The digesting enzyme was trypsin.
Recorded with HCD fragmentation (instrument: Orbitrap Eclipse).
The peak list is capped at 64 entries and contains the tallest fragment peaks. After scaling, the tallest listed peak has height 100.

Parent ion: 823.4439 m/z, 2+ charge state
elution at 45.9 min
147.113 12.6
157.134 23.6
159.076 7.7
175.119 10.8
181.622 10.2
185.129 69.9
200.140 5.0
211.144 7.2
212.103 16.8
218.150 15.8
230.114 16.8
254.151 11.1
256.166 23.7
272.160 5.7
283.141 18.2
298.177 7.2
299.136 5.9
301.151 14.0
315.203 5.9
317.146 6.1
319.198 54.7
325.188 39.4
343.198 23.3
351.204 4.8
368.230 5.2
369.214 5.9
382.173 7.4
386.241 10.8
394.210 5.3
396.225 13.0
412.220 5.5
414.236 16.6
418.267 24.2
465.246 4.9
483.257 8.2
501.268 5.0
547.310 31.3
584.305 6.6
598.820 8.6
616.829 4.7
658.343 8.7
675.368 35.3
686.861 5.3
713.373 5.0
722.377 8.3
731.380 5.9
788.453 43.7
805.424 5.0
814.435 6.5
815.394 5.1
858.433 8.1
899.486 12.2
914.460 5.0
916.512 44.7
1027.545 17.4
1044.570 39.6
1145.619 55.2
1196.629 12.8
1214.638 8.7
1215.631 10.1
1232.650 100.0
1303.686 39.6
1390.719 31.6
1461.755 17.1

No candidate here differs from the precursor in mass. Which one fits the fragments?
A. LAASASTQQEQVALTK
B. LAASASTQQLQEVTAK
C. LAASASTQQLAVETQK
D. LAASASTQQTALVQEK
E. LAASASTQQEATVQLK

Candidate B: LAASASTQQLQEVTAK. The matched b and y ions number 17 for A, 22 for B, 18 for C, 17 for D and 17 for E.

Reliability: 0.99
Peak labels: 1232.65 y11 | 185.13 b2 | 1145.62 y10 | 319.20 y3 | 916.51 y8 | 788.45 y7 | 1044.57 y9 | 1303.69 y12 | 325.19 b4-H2O | 675.37 y6 | 1390.72 y13 | 547.31 y5 | 418.27 y4 | 256.17 b3 | 157.13 a2 | 343.20 b4 | 1027.55 y9-NH3 | 1461.76 y14 | 230.11 int. TQ | 212.10 int. TQ-H2O | 414.24 b5 | 218.15 y2 | 301.15 int. AASA | 396.23 b5-H2O | 147.11 y1 | 899.49 y8-NH3 | 254.15 int. VTA-H2O | 386.24 a5 | 1215.63 y11-NH3 | 1214.64 y11-H2O | 658.34 y6-NH3 | 722.38 y14-H2O^2 | 483.26 b6-H2O | 858.43 b9 | 159.08 int. AS | 584.31 b7-H2O | 814.44 p-H2O^2 | 317.15 int. STQ | 731.38 y14^2 | 315.20 a4 | 299.14 int. STQ-H2O | 272.16 int. VTA | 686.86 y13-H2O^2 | 200.14 y2-H2O | 501.27 b6 | 616.83 y11^2